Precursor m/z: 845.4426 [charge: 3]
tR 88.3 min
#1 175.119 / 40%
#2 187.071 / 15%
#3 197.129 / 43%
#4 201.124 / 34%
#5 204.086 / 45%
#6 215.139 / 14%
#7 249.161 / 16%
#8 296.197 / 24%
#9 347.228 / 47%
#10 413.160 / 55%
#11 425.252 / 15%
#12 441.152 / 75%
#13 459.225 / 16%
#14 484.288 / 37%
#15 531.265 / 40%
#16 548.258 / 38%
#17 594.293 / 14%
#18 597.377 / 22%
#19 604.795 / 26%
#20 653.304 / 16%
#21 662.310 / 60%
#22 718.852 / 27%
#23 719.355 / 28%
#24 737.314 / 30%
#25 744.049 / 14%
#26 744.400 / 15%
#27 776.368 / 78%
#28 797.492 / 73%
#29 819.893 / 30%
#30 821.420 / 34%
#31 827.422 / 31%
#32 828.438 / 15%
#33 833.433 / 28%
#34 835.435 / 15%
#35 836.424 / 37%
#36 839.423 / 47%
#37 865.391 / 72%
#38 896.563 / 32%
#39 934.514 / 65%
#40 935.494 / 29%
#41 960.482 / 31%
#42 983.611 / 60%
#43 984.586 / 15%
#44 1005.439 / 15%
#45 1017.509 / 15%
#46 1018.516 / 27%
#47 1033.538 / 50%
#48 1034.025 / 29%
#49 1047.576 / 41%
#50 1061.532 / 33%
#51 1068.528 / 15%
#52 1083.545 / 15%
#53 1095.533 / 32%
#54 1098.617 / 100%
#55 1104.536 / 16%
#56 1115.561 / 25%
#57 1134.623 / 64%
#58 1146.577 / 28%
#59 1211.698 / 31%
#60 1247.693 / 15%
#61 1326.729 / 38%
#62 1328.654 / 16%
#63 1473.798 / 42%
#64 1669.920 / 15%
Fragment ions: 1098.617 y10, 776.368 b14^2, 441.152 b4, 797.492 y7, 865.391 b8, 662.310 b12^2, 413.160 a4, 839.423 p-H2O^3, 347.228 y3, 197.129 int PV, 1473.798 y13, 1047.576 y19^2, 531.265 b10^2, 1326.729 y12, 484.288 y4, 201.124 int SL, 1061.532 b10, 896.563 y8, 1211.698 y11, 960.482 b18-H2O^2, 819.893 b15^2, 737.314 b7, 719.355 b13^2 M+1, 718.852 b13^2, 604.795 b11^2, 597.377 y5, 653.304 b12-H2O^2, 459.225 int PVFD, 425.252 int PQAK, 1669.920 y15, 1017.509 b19-NH3^2
Best match: MGDHPQAKPVFDLDSVSLLHTVK - high, 99%
Modified residues: none; Mass error: +2.4 ppm; Cleavages seen: 13 of 22; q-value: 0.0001; Neutral mass: 2533.306 Da; Residues whose order the peaks leave open: M1-H4, P5-A7, P9-V10, S17-L18, T21-K23

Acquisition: Proteins were cut into peptides with trypsin.